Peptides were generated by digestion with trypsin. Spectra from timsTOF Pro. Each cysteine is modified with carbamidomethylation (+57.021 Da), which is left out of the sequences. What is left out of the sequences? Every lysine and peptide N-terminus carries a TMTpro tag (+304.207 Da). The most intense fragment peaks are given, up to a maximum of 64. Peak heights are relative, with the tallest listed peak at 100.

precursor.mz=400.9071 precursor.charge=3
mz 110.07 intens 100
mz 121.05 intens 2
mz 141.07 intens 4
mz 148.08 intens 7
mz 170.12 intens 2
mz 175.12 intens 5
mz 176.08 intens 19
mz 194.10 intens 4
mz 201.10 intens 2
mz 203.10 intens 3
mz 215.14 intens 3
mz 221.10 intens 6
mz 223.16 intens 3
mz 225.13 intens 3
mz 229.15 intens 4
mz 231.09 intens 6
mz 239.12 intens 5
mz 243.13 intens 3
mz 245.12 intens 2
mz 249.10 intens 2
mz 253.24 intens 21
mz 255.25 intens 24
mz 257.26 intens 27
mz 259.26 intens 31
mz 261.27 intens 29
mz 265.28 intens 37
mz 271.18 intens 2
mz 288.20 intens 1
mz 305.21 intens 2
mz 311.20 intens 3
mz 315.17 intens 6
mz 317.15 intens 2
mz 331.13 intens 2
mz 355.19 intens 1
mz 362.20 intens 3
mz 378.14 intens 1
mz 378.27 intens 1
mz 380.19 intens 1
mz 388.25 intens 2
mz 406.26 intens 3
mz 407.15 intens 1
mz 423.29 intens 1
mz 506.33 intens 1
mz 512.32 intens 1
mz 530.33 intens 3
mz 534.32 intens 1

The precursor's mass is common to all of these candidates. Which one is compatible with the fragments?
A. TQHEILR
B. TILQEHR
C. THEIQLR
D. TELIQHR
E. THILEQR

Option A, TQHEILR.

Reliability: near certain, 98%
What each peak is:
y1	175.12
y2	288.20
y4	530.33
b1	406.26
b2	534.32
y2-NH3	271.18
y4-H2O	512.32
a1	378.27
a2	506.33
internal HEI	380.19
Imm-H	110.07
tag ion	305.21